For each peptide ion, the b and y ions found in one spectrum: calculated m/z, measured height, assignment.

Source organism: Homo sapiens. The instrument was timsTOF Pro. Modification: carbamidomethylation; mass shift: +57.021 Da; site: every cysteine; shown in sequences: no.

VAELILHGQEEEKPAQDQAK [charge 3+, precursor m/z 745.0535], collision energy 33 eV
(346.208,692) y3
(413.239,428) b4
(443.243,999) y8(2+)
(526.324,571) b5
(572.286,720) y10(2+)
(589.294,635) y5
(610.320,235) b11(2+)
(639.408,485) b6
(729.347,514) y13(2+)
(757.384,478) y7
(776.466,321) b7
(797.876,606) y14(2+)
(854.418,692) y15(2+)
(910.961,735) y16(2+)
(1032.024,792) y18(2+)
(1067.542,749) y19(2+)
(1090.589,364) b10
(1143.564,485) y10
(1348.674,350) b12

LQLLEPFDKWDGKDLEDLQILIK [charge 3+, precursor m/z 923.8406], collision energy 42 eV
(242.150,999) b2
(355.234,915) b3
(468.318,929) b4
(597.361,356) b5
(692.906,692) y12(2+)
(727.508,426) y6
(965.020,168) y16(2+)
(971.577,615) y8
(1078.549,768) b18(2+)
(1084.661,552) y9
(1087.081,894) y18(2+)
(1151.602,482) y19(2+)
(1199.120,524) b20(2+)
(1199.688,559) y10
(1208.144,608) y20(2+)
(1264.686,391) y21(2+)

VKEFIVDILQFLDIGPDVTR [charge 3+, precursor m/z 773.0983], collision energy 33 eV
(566.803,786) y10(2+)
(587.315,556) y5
(593.348,485) b10(2+)
(617.366,372) b5
(644.336,313) y6
(666.882,532) b11(2+)
(716.434,426) b6
(723.424,999) b12(2+)
(757.420,461) y7
(780.937,615) b13(2+)
(831.461,372) b7
(837.479,567) b14(2+)
(872.447,526) y8
(944.545,639) b8
(985.531,408) y9
(1057.629,266) b9
(1132.600,438) y10
(1185.688,230) b10

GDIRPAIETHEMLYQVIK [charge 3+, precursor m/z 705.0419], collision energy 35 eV
(260.197,285) y2
(442.241,265) b4
(487.324,535) y4
(539.294,215) b5
(545.786,839) b10(2+)
(580.810,595) y9(2+)
(610.307,999) b11(2+)
(610.331,450) b6
(631.334,854) y10(2+)
(650.387,270) y5
(675.827,669) b12(2+)
(695.855,265) y11(2+)
(723.415,320) b7
(732.369,575) b13(2+)
(763.471,500) y6
(813.901,365) b14(2+)
(836.442,649) y14(2+)
(852.457,250) b8
(877.930,490) b15(2+)
(894.512,310) y7
(953.505,325) b9
(1023.554,265) y8
(1090.564,360) b10
(1160.613,220) y9

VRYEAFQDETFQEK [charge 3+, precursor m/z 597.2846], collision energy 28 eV
(256.177,363) b2
(276.145,277) y4(2+)
(310.164,131) b5(2+)
(383.698,546) b6(2+)
(404.214,123) y3
(447.727,449) b7(2+)
(548.283,524) b4
(551.282,629) y4
(569.762,34) b9(2+)
(619.320,999) b5
(652.330,355) y5
(757.849,419) b12(2+)
(766.388,299) b6
(781.373,236) y6
(894.447,310) b7
(896.400,744) y7
(1009.474,281) b8
(1024.458,479) y8

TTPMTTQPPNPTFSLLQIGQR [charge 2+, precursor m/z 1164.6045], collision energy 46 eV
(360.199,414) y3
(431.196,243) b4
(473.283,352) y4
(532.244,227) b5
(601.342,209) y5
(633.291,190) b6
(714.426,296) y6
(761.350,999) b7
(827.510,168) y7
(858.403,174) b8
(914.542,218) y8
(955.455,143) b9
(1061.610,274) y9
(1069.498,292) b10
(1166.551,268) b11
(1259.711,165) y11
(1267.599,134) b12
(1470.806,230) y13
(1567.859,106) y14
(1695.918,118) y15

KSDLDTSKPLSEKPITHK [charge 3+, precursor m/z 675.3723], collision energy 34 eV
(385.219,196) y3
(498.303,594) y4
(586.812,803) b11(2+)
(595.356,538) y5
(639.382,999) y11(2+)
(715.380,734) b13(2+)
(723.451,915) y6
(733.422,510) y13(2+)
(747.352,643) b7
(875.447,657) b8
(904.991,573) y16(2+)
(939.502,433) b17(2+)
(939.526,545) y8
(948.507,503) y17(2+)
(1052.610,168) y9
(1085.584,377) b10
(1149.663,377) y10